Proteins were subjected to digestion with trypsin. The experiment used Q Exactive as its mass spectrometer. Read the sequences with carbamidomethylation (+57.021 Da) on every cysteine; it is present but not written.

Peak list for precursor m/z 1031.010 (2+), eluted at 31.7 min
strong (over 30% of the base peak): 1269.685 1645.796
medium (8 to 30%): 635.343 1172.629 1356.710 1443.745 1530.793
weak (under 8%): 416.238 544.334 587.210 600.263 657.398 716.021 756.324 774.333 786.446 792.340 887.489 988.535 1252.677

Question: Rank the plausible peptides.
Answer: GSTAVDSSSPPSTTELQIQR (prob. 99%)

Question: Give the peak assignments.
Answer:
657.398	y5
786.446	y6
887.489	y7
988.535	y8
1172.629	y10
1269.685	y11
635.343	y11++
1356.710	y12
1443.745	y13
1530.793	y14
1645.796	y15
792.340	b9
1252.677	y11-NH3
600.263	b7-H2O
774.333	b9-H2O

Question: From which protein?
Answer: AT3g61870/F21F14_40 (F21F14.40, Q9M277), residues 138 to 157; number of other genes with the same peptide: 2.

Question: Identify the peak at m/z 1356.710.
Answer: The identity of the m/z 1356.710 peak is y12: the last 12 residues (SPPSTTELQIQR), charge 1+.